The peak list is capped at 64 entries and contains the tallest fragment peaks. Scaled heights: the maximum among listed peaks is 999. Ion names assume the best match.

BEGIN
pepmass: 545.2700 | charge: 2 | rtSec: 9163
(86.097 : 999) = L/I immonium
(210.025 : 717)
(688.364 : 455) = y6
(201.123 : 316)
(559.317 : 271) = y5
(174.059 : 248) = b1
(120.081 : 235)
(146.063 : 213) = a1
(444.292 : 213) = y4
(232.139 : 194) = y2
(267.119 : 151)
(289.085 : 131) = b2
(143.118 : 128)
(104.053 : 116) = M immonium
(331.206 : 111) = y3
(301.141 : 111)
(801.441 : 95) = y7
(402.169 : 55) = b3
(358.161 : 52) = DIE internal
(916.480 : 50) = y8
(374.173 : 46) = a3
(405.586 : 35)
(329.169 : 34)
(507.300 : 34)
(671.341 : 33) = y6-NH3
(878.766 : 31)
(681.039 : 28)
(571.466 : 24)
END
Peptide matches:
* [Acetyl]-MDIEDIVGR: 90%
Mods: acetylation on the N-terminus
Chemical formula: C45H76N12O17S
Backbone bonds with an ion: 7 of 8
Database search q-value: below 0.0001
From protein: MTTase N-terminal domain-containing protein (CELE_Y92H12BL.4, Q9BKW0)
Residues: 1-9

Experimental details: Sample from Caenorhabditis elegans. Sample details: material: whole worms; extract: tryptic digest of worm lysate. The digestion used trypsin. Measurements were performed with Q Exactive as the instrument.